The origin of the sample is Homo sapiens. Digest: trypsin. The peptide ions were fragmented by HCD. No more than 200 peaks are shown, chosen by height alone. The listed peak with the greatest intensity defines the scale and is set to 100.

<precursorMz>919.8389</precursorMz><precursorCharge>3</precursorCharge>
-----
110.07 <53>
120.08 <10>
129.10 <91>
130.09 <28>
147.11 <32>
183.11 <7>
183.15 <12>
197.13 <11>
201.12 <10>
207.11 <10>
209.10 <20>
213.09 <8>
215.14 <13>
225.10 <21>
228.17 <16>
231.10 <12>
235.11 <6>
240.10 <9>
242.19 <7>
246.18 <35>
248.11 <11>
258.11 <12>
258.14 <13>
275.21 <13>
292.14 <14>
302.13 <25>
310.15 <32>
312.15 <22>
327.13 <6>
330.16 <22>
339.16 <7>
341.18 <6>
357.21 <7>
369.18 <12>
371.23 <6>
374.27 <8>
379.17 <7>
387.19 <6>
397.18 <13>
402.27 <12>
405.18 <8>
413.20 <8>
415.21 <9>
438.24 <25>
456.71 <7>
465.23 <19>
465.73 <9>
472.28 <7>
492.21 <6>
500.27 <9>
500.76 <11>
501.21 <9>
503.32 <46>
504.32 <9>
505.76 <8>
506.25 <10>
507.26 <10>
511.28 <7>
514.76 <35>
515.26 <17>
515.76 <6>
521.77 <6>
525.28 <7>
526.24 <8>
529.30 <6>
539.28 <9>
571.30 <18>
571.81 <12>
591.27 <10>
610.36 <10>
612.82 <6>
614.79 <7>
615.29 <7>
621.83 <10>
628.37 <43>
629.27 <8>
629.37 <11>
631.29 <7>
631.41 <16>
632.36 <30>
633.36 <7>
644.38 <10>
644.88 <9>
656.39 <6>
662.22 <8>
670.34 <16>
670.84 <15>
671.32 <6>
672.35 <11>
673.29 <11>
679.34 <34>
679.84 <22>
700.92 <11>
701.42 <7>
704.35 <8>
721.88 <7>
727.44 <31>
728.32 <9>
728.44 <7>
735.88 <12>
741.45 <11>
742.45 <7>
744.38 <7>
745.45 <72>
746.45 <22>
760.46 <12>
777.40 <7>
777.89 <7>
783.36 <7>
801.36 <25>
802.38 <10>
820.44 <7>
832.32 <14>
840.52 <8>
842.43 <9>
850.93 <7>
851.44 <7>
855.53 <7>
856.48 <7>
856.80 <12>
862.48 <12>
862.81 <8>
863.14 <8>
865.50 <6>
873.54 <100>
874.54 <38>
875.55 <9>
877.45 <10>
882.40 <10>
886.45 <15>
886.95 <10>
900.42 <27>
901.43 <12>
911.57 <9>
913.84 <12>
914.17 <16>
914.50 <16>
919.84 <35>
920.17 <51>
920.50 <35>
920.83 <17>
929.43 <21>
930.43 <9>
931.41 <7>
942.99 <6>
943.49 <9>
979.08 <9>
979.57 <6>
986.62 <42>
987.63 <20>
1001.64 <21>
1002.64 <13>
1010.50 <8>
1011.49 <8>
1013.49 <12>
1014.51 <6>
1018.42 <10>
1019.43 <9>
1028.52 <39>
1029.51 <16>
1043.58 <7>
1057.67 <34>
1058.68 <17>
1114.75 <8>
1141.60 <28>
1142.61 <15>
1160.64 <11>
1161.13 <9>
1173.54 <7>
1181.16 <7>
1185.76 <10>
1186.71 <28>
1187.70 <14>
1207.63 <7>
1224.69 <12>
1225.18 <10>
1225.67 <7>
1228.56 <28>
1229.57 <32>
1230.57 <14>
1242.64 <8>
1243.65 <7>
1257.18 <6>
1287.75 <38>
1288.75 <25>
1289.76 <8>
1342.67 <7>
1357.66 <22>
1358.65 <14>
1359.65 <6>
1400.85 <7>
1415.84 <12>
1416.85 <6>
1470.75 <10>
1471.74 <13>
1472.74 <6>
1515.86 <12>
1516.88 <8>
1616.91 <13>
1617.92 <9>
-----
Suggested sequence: KTAHSFEQVLTDITEAIKLETGVVK - confident, 99%
Mods: none
Error: -0.4 ppm
Explained intensity: 69%
From protein: Neuronal migration protein doublecortin (DCX, O43602)
Position in protein: 202-226
Taxon: Homo sapiens
Observed mass: 2756.495 Da
Annotated peaks: 110.07 imm(H), 120.08 imm(F), 129.10 y1-H2O, 130.09 y1-NH3, 147.11 y1, 197.13 internal LT-H2O, 207.11 internal SF-CO, 209.10 internal AH, 213.09 internal TE-H2O, 215.14 internal LT, 225.10 internal HS, 228.17 y2-H2O, 231.10 internal TE, 235.11 internal SF, 240.10 internal EQ-H2O, 242.19 internal IK, 246.18 y2, 258.11 internal EQ, 258.14 internal TGV, 292.14 internal TAH-H2O, 302.13 internal TEA, 310.15 internal TAH, 312.15 internal LTD-H2O, 330.16 internal LTD, 357.21 internal TGVV, 371.23 internal KLE, 387.19 internal ETGV, 402.27 y4, 405.18 internal FEQ, 438.24 b4, 456.71 b8-NH3++, 465.23 b8++, 465.73 b8++ isotope, 472.28 internal KLET, 492.21 internal SFEQ, 501.21 internal HSFE, 503.32 y5, 504.32 y5 isotope, 505.76 b9-H2O++, 506.25 b9-NH3++, 507.26 b5-H2O, 514.76 b9++, 515.26 b9++ isotope, 525.28 b5, 571.30 b10++, 571.81 b10++ isotope, 612.82 b11-H2O++, 621.83 b11++, 632.36 y6, 633.36 y6 isotope, 644.38 y12++, 644.88 y12++ isotope, 670.34 b12-H2O++, 670.84 b12-H2O++ isotope, 672.35 b6, 679.34 b12++, 679.84 b12++ isotope, 700.92 y13++, 701.42 y13++ isotope, 727.44 y7-H2O, 728.44 y7-H2O isotope, 735.88 b13++, 745.45 y7, 746.45 y7 isotope, 777.40 b14-H2O++, 777.89 b14-NH3++, 850.93 b15++, 855.53 y8-H2O, 865.50 y16++, 873.54 y8, 874.54 y8 isotope, 875.55 y8 2nd isotope, 877.45 b16-H2O++, 886.45 b16++, 886.95 b16++ isotope, 913.84 precursor-H2O+++, 914.17 precursor-H2O+++ isotope, 914.50 precursor-H2O+++ 2nd isotope, 919.84 precursor+++, 920.17 precursor+++ isotope, 920.50 precursor+++ 2nd isotope, 942.99 b17++, 943.49 b17++ isotope, 986.62 y9, 987.63 y9 isotope, 1010.50 b9-H2O, 1011.49 b9-NH3, 1028.52 b9, 1029.51 b9 isotope, 1043.58 y19++, 1057.67 y10, 1058.68 y10 isotope, 1141.60 b10, 1142.61 b10 isotope, 1160.64 y21++, 1161.13 y21++ isotope, 1186.71 y11, 1187.70 y11 isotope, 1242.64 b11, 1243.65 b11 isotope, 1287.75 y12, 1288.75 y12 isotope, 1289.76 y12 2nd isotope, 1357.66 b12, 1400.85 y13, 1470.75 b13, 1471.74 b13 isotope, 1472.74 b13 2nd isotope, 1515.86 y14, 1516.88 y14 isotope, 1616.91 y15, 1617.92 y15 isotope